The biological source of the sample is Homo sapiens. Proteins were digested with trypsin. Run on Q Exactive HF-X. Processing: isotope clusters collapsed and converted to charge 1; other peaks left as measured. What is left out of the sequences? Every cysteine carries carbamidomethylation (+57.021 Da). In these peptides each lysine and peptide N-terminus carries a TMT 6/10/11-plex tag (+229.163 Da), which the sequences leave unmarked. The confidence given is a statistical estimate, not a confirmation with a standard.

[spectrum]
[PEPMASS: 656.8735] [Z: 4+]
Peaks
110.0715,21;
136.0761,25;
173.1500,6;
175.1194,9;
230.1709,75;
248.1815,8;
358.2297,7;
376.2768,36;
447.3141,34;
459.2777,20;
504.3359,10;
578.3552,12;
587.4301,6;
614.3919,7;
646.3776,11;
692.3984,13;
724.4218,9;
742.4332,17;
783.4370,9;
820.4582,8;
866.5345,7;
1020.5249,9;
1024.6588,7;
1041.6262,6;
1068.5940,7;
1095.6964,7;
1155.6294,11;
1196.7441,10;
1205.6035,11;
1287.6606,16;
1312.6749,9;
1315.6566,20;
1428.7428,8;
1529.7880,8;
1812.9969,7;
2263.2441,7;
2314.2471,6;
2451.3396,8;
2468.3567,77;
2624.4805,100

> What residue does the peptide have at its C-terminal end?
Lysine (K)

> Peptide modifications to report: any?
No.

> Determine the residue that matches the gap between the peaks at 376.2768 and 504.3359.
The difference is 128.0591, which corresponds to glutamine (Q), residue mass 128.0586.

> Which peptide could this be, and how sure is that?
1. KFCSSSCITAYKQK, 99%

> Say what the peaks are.
imm Y	136.08
intact tag	230.17
y1	376.28
y2	504.34
b1	587.43
a3	866.53
y4	1024.66
b5	1068.59
y5	1095.70
b6	1155.63
y6	1196.74
a7	1287.66
b7	1315.66
b8	1428.74
b9	1529.79
parent	2624.48

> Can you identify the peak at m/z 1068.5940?
The signal at m/z 1068.5940 corresponds to b5, namely the first 5 residues (KFCSS), charge 1+.